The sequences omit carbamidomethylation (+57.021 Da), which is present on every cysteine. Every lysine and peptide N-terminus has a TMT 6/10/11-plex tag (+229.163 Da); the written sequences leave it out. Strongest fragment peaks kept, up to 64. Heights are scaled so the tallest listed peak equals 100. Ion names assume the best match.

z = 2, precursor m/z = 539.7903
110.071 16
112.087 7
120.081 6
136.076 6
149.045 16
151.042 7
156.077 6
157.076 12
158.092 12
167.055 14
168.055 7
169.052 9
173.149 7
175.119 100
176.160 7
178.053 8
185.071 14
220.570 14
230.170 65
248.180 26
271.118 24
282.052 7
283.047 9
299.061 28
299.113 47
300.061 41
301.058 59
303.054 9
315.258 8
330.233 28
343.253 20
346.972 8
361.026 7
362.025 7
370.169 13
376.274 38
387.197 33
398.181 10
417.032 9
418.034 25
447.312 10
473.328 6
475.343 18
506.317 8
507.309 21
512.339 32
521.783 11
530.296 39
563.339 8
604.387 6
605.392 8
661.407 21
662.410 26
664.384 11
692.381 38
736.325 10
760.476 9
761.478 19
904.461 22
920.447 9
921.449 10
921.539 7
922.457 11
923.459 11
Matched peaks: y1+ = 175.119, tag ion = 230.170, b4+ = 692.381, y3+ = 387.197, b6+ = 904.461, b1+ = 343.253, y3-NH3+ = 370.169, y1-NH3+ = 158.092, a4+ = 664.384, y6+ = 736.325, a1+ = 315.258, b2+ = 506.317, b3+ = 563.339, immonium R-NH3 = 112.087, immonium Y = 136.076
Assignment: LYGEPDR
Conf.: highly likely
Chemical formula: C45[13C]4H76N11[15N]O15
Calculated mass: 1077.5658 Da
Error: +0.3 ppm
Matched intensity: 31%
Cleavages seen: 5 of 6
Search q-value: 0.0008
Source protein: Type I-C CRISPR-associated protein Cas8c/Csd1 (cas8c, A0ABX6NI11)
Residues: 166-172
Taxon: Oceanidesulfovibrio marinus
Measured neutral mass: 1077.566 Da

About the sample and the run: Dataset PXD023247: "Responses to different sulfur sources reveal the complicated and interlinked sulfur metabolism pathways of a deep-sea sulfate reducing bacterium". Sample species: Oceanidesulfovibrio marinus. Recorded for this sample: run type: fraction series; strain: CS1; material: cells. The digesting enzyme was trypsin. Instrument: Q Exactive Plus (fragmentation by HCD).